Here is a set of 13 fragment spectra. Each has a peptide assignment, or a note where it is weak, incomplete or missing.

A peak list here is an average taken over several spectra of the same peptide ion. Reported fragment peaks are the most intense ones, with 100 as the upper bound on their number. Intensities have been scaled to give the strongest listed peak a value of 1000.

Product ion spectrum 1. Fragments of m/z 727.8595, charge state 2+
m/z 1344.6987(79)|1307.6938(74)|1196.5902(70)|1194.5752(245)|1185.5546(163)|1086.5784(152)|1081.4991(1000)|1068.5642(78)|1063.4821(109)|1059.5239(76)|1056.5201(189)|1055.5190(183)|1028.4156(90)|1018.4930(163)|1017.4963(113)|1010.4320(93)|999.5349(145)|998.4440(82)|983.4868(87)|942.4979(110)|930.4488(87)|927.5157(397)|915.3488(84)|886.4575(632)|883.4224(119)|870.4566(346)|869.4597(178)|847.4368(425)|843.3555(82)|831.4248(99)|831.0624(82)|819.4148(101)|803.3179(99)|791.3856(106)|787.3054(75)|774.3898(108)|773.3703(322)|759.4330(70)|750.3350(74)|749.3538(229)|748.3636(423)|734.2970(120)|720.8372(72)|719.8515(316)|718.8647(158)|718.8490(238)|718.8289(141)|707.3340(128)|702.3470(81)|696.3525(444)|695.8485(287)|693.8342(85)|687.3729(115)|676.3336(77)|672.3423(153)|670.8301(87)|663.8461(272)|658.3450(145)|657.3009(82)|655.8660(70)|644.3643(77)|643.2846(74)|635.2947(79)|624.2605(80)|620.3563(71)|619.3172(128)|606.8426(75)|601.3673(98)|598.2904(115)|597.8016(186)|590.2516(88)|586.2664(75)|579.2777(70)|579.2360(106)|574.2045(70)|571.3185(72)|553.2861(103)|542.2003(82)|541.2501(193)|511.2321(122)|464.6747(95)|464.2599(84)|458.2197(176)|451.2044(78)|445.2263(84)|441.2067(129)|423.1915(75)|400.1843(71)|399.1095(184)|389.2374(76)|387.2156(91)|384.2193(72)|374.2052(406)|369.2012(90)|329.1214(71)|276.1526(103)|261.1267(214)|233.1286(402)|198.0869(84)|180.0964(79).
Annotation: a2 233.1286; b2 261.1267; y2 276.1526; b3 374.2052; y3 389.2374; y9^2 541.2501; b5-H2O 590.2516; y10^2 597.8016; y5 619.3172; p-CH4SO^2 695.8485; p-CH4SO^2 13C 696.3525; b6 707.3340; p-H2O^2 718.8490; y6 748.3636; y7 847.4368; y9-CH4SO 1017.4963; y9-H2O 1063.4821; y9 1081.4991; y10 1194.5752; y11 1307.6938
Putative IDs:
  M(ox)LISM(ox)VETELEK: 99%
Backbone bonds with an ion: 8 of 11

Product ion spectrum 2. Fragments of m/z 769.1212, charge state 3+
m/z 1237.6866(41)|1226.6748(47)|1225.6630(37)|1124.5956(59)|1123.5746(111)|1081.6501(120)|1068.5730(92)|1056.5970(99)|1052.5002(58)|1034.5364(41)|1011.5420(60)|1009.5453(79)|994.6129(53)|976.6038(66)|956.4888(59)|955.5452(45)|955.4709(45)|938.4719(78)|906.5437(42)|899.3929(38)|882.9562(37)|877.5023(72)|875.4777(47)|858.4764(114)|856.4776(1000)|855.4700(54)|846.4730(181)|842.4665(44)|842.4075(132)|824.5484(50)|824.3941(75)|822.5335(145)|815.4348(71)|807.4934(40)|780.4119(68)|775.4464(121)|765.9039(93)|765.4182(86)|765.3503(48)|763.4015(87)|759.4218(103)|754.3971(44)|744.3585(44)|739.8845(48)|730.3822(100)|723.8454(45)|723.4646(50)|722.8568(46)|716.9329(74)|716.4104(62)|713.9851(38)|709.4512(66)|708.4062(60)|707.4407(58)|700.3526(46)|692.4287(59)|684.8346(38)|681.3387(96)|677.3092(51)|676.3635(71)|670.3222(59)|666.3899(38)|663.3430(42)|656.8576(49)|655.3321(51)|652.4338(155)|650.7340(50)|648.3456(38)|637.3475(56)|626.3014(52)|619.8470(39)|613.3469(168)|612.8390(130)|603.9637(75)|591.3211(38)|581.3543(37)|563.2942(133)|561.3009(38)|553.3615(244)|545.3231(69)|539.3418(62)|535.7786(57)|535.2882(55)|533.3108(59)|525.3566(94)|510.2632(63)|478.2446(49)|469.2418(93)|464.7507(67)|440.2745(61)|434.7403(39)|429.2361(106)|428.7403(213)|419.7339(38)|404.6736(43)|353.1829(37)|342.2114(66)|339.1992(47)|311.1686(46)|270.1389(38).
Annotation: int PAT 270.1389; y3-NH3 342.2114; y8-H2O^2 419.7339; y8^2 428.7403; y4-NH3 429.2361; b4 440.2745; y5 545.3231; b5 553.3615; y12^2 612.8390; y12^2 13C 613.3469; b6 652.4338; b7-NH3 692.4287; b7 709.4512; y7 759.4218; b8 822.5335; y8 856.4776; b9-NH3 906.5437; y9 955.5452; b10-H2O 976.6038; b10 994.6129; y10 1056.5970; b11 1081.6501
Putative IDs:
  LLNVLVGLTASPATVPDVVSAIR: 99%
Backbone bonds with an ion: 12 of 22

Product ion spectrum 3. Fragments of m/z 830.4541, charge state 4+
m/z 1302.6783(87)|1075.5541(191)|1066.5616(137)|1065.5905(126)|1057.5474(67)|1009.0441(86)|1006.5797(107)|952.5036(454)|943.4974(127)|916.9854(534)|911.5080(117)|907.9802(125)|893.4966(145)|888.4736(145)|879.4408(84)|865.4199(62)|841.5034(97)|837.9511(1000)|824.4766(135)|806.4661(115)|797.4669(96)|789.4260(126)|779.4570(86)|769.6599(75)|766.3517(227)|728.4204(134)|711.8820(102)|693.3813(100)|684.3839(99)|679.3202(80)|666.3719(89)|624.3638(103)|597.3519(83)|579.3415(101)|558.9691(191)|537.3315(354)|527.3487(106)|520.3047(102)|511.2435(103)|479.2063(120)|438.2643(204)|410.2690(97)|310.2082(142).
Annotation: int PLV 310.2082; a4 410.2690; b4 438.2643; int SLYD 479.2063; int PGVAAD 511.2435; b5-NH3 520.3047; y5 527.3487; b5 537.3315; y17^3 558.9691; y6-NH3 597.3519; b6 624.3638; b7-H2O 693.3813; y7 728.4204; y16^2 789.4260; b8-H2O 806.4661; b8 824.4766; y17^2 837.9511; y8 841.5034; y18^2 888.4736; b9-H2O 893.4966; y19-H2O^2 907.9802; b9 911.5080; y19^2 916.9854; y20-H2O^2 943.4974; y20^2 952.5036; b10-H2O 1006.5797; y21^2 1009.0441; y22-H2O^2 1057.5474; y10 1065.5905; y22^2 1066.5616; b12 1302.6783
Putative IDs:
  LNPLVSSLSLYDIAGTPGVAADVSHINSPALVK: 99%
Backbone bonds with an ion: 16 of 32

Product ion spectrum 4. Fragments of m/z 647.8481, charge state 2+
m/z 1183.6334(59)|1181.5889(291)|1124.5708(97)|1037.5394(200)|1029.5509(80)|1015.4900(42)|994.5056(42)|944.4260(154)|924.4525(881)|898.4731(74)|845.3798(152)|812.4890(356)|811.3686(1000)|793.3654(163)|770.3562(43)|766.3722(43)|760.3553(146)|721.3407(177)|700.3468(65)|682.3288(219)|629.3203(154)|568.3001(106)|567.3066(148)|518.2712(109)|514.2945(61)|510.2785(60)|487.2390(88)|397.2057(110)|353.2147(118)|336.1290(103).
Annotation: b4-H2O 353.2147; y3 397.2057; y4 510.2785; y5 567.3066; y5 13C 568.3001; y6 682.3288; y7-H2O 793.3654; y7 811.3686; b9 898.4731; y8 924.4525; y9 1037.5394; y10 1124.5708; y11 1181.5889
Putative IDs:
  LGSLLEDGLSYK: 99%
Backbone bonds with an ion: 9 of 11

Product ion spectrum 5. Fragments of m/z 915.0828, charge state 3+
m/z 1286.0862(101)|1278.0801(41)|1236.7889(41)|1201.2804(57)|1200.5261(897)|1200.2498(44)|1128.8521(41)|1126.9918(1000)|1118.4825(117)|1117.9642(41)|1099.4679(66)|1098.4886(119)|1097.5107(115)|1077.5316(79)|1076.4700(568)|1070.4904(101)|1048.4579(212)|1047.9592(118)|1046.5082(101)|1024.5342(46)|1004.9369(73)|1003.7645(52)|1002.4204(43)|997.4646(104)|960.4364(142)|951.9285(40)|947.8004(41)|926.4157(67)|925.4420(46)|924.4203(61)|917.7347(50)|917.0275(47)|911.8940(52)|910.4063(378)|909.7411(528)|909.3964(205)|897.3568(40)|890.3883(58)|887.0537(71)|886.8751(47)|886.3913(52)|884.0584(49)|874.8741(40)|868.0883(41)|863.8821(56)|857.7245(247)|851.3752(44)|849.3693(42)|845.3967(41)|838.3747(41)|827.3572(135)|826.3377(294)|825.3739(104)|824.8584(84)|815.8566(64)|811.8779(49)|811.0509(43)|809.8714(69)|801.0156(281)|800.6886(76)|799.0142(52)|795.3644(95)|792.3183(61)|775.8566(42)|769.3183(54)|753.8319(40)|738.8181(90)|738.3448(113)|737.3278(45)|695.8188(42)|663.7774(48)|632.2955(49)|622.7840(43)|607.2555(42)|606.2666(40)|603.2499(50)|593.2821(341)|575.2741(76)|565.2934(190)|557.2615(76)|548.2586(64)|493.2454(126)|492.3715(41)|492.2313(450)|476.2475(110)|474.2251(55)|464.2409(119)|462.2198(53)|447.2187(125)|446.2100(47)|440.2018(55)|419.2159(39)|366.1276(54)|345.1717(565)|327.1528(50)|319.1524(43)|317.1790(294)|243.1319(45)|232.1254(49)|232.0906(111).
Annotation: y3 319.1524; y6 606.2666; y14^2 695.8188; y7 769.3183; y24^3 800.6886; y16^2 809.8714; y8 826.3377; y25^3 838.3747; y17^2 845.3967; p-NH3^3 909.3964; p-NH3^3 13C 909.7411; y19^2 924.4203; y9 925.4420; y21^2 1047.9592; y21^2 13C 1048.4579; y22^2 1076.4700; y11 1097.5107; y23-H2O^2 1117.9642; y23-NH3^2 1118.4825; y23^2 1126.9918; y24^2 1200.5261
Putative IDs:
  (ac)-MGIFTGSC(cam)GTALDHGVTAVGYGTEN(deam)GK: 99%
Backbone bonds with an ion: 15 of 26

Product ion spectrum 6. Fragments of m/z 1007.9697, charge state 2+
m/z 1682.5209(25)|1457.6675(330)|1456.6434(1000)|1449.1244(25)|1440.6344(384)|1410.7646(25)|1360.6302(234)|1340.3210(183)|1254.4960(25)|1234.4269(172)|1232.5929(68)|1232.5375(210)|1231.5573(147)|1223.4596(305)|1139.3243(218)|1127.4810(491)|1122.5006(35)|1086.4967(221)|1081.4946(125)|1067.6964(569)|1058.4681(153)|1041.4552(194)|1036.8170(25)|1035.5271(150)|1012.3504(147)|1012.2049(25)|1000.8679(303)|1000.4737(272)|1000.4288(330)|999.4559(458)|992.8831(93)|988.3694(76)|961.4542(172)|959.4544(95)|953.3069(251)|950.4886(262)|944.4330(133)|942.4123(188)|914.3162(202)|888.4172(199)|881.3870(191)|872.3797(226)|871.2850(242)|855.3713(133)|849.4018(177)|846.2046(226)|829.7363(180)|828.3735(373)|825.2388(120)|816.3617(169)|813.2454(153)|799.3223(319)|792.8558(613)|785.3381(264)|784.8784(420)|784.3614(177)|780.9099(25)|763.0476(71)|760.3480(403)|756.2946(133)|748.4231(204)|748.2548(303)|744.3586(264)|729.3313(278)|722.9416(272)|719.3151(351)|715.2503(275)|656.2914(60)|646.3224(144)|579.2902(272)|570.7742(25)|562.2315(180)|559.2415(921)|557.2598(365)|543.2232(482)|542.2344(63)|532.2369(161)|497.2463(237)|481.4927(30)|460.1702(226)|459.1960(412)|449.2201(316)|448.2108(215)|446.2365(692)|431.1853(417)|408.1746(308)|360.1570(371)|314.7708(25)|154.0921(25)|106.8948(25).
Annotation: b3 360.1570; b4 431.1853; y4 446.2365; b5-NH3 542.2344; y5-H2O 557.2598; b5 559.2415; y6 646.3224; b6 656.2914; y8 760.3480; b7 784.3614; y16^2 792.8558; y17^2 828.3735; b8 855.3713; y9 888.4172; b9 942.4123; y10 959.4544; p-NH3^2 999.4559; b11 1127.4810; y13 1231.5573; b15 1440.6344; y15 1456.6434; y15 13C 1457.6675
Putative IDs:
  MEVAQPQASNAQGGAEPAMK: 99%
Backbone bonds with an ion: 13 of 19

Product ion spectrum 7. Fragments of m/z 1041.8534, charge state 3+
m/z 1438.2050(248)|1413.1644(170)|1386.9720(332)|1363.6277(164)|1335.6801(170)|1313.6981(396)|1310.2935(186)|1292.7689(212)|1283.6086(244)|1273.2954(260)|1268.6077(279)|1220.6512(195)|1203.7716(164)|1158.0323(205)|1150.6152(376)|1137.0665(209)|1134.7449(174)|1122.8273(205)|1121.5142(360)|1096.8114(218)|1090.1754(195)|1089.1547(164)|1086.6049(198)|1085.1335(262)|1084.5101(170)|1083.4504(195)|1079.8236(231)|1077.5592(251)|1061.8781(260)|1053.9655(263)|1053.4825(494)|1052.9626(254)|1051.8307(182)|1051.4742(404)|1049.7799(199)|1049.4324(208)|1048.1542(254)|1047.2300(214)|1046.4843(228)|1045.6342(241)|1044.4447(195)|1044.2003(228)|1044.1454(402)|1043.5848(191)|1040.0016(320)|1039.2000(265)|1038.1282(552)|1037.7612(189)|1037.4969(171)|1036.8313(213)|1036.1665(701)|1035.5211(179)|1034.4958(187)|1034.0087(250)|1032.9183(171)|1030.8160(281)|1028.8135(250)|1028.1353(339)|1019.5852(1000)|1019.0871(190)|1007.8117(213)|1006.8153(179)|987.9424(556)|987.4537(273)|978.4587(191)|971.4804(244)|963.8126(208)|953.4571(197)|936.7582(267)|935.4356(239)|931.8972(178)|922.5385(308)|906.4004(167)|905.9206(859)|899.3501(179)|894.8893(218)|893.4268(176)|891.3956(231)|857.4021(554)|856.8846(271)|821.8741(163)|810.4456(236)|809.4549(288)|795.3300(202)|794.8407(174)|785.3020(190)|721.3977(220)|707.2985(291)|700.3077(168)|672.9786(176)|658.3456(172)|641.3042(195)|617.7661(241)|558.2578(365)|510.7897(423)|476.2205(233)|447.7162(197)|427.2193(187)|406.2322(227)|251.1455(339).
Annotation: b2 251.1455; b5 558.2578; y7 809.4549; y7 13C 810.4456; b8 857.4021; b17^2 905.9206; y8 922.5385; y17-H2O^2 953.4571; b18-H2O^2 978.4587; b18^2 987.4537; b18^2 13C 987.9424; y9 1019.5852; p-NH3^3 1036.1665; b19^2 1052.9626; y10 1150.6152; b21^2 1158.0323; y23^2 1283.6086; y11 1313.6981
Putative IDs:
  LHGSYDALLDDPDIDAVYMPLPTSLHVR: 90%
Backbone bonds with an ion: 8 of 27

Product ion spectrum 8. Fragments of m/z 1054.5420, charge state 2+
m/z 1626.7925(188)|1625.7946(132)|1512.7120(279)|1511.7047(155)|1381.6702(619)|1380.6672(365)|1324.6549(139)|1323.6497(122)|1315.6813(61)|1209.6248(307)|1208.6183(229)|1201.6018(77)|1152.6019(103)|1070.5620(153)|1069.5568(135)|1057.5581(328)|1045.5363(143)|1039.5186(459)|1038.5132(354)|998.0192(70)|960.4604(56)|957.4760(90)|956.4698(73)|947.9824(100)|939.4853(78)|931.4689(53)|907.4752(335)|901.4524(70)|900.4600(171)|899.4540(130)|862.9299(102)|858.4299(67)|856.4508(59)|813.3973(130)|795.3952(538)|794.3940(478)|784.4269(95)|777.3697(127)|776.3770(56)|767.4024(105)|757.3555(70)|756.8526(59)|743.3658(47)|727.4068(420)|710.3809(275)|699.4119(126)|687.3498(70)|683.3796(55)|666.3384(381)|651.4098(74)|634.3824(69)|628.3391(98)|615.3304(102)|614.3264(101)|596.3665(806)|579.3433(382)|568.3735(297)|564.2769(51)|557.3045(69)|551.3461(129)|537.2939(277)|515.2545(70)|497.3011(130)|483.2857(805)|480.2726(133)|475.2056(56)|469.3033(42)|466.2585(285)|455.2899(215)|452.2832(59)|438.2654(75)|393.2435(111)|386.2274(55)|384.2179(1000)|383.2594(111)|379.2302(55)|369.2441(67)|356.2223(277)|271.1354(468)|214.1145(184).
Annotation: b2 214.1145; b3 271.1354; a4 356.2223; int VGIV 369.2441; int GIVL 383.2594; b4 384.2179; y3 393.2435; a5 455.2899; b5-NH3 466.2585; y4 480.2726; b5 483.2857; y5 537.2939; a6 568.3735; b6-NH3 579.3433; b6 596.3665; y6 666.3384; a7 699.4119; b7-NH3 710.3809; b7 727.4068; y14^2 756.8526; y14^2 13C 757.3555; b8-NH3 767.4024; y7-H2O 777.3697; b8 784.4269; y7 795.3952; y15^2 813.3973; y16^2 862.9299; b9 899.4540; b10-NH3 939.4853; y18^2 947.9824; b10 956.4698; y9 1039.5186; p-H2O^2 1045.5363; b11 1069.5568; b11 13C 1070.5620; y10 1152.6019; y11 1209.6248; y12 1324.6549; y13 1381.6702; y14 1512.7120; y15 1625.7946; y15 13C 1626.7925
Putative IDs:
  NVGIVLMGDGLMIQ(deam)EGSFVK: 99%
Backbone bonds with an ion: 15 of 19

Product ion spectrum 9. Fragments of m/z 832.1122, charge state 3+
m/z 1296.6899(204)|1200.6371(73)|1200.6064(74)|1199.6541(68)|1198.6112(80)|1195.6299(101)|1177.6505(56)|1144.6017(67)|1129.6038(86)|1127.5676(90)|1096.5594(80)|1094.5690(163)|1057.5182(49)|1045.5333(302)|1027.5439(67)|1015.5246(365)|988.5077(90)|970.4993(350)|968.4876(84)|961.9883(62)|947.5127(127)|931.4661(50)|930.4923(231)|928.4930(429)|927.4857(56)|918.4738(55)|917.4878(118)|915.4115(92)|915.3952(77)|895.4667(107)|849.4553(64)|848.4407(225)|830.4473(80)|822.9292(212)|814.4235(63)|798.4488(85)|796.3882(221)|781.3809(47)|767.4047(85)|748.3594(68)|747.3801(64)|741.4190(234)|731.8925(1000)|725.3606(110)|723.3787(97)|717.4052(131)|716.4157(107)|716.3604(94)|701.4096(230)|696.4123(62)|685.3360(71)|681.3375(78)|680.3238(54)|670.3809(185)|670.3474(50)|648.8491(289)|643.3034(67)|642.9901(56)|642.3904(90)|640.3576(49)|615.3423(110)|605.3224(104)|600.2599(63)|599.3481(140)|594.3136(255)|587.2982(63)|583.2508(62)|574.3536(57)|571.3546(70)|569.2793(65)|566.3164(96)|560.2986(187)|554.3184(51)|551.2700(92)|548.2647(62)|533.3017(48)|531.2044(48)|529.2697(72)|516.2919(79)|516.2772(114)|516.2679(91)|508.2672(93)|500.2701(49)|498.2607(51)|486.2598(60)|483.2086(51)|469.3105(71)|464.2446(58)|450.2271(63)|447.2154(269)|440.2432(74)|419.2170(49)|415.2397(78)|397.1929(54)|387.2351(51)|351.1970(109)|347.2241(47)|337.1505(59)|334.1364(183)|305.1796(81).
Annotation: a4 387.2351; b4 415.2397; b5 486.2598; y9^2 508.2672; y4 516.2919; a6 571.3546; b6 599.3481; a7 642.3904; y12^2 648.8491; b7 670.3809; y6 716.4157; b8 741.4190; b9 798.4488; y7-NH3 814.4235; b10 927.4857; y8 928.4930; y9 1015.5246; b12 1127.5676; b13 1198.6112; y11 1199.6541; y12 1296.6899
Putative IDs:
  LVMAALAAGEEAAPALSPDTVIEVR: 99%
Backbone bonds with an ion: 14 of 24

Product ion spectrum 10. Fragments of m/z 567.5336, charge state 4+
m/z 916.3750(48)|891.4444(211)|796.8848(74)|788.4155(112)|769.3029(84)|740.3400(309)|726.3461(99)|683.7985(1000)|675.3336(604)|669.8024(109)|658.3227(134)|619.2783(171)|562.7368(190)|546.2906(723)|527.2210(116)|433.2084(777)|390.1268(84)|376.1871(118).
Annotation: y3 376.1871; b3 390.1268; y4 433.2084; b8^2 527.2210; y5 546.2906; b9^2 562.7368; b10^2 619.2783; y6 675.3336; b11^2 683.7985; b12^2 740.3400; b6 769.3029; y7 788.4155; b13^2 796.8848; b7 916.3750
Putative IDs:
  MEELEHFHALEILELGSNR: 99%
Backbone bonds with an ion: 12 of 18

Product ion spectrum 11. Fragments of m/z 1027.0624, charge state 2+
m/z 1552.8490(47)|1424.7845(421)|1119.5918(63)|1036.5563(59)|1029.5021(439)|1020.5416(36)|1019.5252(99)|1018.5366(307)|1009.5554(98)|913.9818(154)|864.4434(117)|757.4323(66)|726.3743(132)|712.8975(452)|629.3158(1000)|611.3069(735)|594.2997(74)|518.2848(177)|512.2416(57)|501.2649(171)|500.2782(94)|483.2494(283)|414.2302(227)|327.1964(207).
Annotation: b3 327.1964; b4 414.2302; b5-H2O 483.2494; b5 501.2649; b6-H2O 611.3069; b6 629.3158; y14^2 712.8975; b7 726.3743; y7 757.4323; y10 1018.5366; y10 13C 1019.5252; y10 13C2 1020.5416; y14 1424.7845; y15 1552.8490
Putative IDs:
  NIVSSQPPLVSSSADLTIPK: 90%
Backbone bonds with an ion: 7 of 19

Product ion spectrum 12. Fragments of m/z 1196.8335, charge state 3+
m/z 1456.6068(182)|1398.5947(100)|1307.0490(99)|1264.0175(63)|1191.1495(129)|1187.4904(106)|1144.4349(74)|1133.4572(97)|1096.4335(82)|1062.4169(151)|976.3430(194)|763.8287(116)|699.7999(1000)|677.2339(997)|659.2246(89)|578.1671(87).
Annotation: b5 578.1671; b6-H2O 659.2246; b6 677.2339; y14^2 699.7999; y15^2 763.8287; b9 976.3430; y10 1062.4169; y11 1133.4572; b11 1144.4349; y23^2 1187.4904; p-NH3^3 1191.1495; y26^2 1307.0490; y14 1398.5947; y29^2 1456.6068
Putative IDs:
  MDTDDVPSDPAAGSDVTMQEQPPAAGN(deam)GAQDNEEK: 65%
  MDTDDVPSDPAAGSDVTMQEQPPAAGNGAQDN(deam)EEK: 15%
  MDTDDVPSDPAAGSDVTMQEQPPAAGNGAQ(deam)DNEEK: 5%
The fragments leave the site open.

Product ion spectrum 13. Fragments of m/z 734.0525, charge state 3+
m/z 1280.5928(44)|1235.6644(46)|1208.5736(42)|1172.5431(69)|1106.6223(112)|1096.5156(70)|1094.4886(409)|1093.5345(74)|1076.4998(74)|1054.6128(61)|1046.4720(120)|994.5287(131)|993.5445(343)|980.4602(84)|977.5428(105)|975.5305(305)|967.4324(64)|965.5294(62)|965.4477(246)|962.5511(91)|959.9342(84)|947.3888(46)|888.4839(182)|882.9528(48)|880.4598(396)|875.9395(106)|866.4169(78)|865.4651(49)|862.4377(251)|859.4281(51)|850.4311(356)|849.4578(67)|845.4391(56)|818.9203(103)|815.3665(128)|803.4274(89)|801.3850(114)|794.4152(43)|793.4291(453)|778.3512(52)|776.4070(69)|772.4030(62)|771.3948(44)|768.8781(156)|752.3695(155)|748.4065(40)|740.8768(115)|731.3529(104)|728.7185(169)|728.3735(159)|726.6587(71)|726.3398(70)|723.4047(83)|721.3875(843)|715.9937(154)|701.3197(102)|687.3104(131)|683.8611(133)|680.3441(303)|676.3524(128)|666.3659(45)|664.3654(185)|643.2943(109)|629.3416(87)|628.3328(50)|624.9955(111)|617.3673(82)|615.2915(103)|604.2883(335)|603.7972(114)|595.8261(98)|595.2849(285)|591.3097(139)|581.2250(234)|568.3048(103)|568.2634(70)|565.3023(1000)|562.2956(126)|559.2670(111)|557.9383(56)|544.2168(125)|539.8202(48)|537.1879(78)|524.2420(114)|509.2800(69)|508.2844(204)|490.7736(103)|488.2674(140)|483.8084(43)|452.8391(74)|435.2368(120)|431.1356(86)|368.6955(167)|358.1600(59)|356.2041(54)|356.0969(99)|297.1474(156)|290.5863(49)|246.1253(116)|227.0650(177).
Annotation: y4-NH3^2 246.1253; int LED 358.1600; int EDEG 431.1356; b9-H2O^2 488.2674; y4 508.2844; y4 13C 509.2800; y5 565.3023; y11-H2O^2 595.2849; y11^2 604.2883; y6 664.3654; b6 680.3441; y7 721.3875; p-NH3^3 728.3735; p-NH3^3 13C 728.7185; b13-H2O^2 731.3529; y14-NH3^2 752.3695; b14^2 768.8781; b7-NH3 776.4070; b7 793.4291; y8 850.4311; b8-H2O 862.4377; b17-H2O^2 866.4169; b8 880.4598; y9 965.4477; b9-H2O 975.5305; b9 993.5445; y10-H2O 1076.4998; y10 1094.4886; b10 1106.6223; b11 1235.6644
Putative IDs:
  NMLHALLSILEDEGVGGLYR: 99%
Backbone bonds with an ion: 11 of 19

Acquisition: Sample organism: Zea mays. These are CID spectra.